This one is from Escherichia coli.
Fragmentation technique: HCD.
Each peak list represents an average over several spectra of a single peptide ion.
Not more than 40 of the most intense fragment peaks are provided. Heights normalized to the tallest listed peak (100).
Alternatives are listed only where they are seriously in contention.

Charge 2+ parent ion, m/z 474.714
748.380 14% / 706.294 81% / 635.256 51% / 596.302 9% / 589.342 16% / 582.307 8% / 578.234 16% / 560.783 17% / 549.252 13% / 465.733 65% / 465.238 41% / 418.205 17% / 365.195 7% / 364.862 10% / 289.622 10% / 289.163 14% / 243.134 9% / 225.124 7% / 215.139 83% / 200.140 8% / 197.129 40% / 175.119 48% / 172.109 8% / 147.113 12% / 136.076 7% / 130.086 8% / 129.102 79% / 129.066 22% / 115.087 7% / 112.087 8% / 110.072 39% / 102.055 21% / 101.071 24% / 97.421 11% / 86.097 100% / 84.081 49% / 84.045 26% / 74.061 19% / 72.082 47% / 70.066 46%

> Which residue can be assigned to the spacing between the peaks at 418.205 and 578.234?
It works out to 160.029, which fits cysteine (C) with carbamidomethylation (residue mass 160.031).

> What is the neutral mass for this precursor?
Computed: 947.413 Da. Method: (m/z − 1.00728) × 2.

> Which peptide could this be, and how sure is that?
EIAGC[+57.0215]ENR
Estimated confidence: 99%

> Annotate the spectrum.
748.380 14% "none" / 706.294 81% "y6" / 635.256 51% "y5" / 596.302 9% "none" / 589.342 16% "none" / 582.307 8% "none" / 578.234 16% "y4" / 560.783 17% "none" / 549.252 13% "none" / 465.733 65% "none" / 465.238 41% "none" / 418.205 17% "y3" / 365.195 7% "none" / 364.862 10% "none" / 289.622 10% "y4^2+" / 289.163 14% "y2" / 243.134 9% "b2" / 225.124 7% "b2-H2O" / 215.139 83% "a2" / 200.140 8% "none" / 197.129 40% "none" / 175.119 48% "y1" / 172.109 8% "none" / 147.113 12% "none" / 136.076 7% "none" / 130.086 8% "none" / 129.102 79% "none" / 129.066 22% "AG internal" / 115.087 7% "none" / 112.087 8% "imm(R-NH3)" / 110.072 39% "none" / 102.055 21% "a1" / 101.071 24% "AG-CO internal" / 97.421 11% "none" / 86.097 100% "imm(L/I)" / 84.081 49% "none" / 84.045 26% "imm(E-H2O)" / 74.061 19% "none" / 72.082 47% "none" / 70.066 46% "none"

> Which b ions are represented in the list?
b2.

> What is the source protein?
Sulfur acceptor protein CsdE (csdE, P0AGF2), residues 57 to 64.

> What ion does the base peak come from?
The signal at m/z 86.097 corresponds to imm(L/I), namely the immonium ion of leucine or isoleucine.

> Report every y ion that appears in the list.
y1, y2, y3, y4, y5 and y6.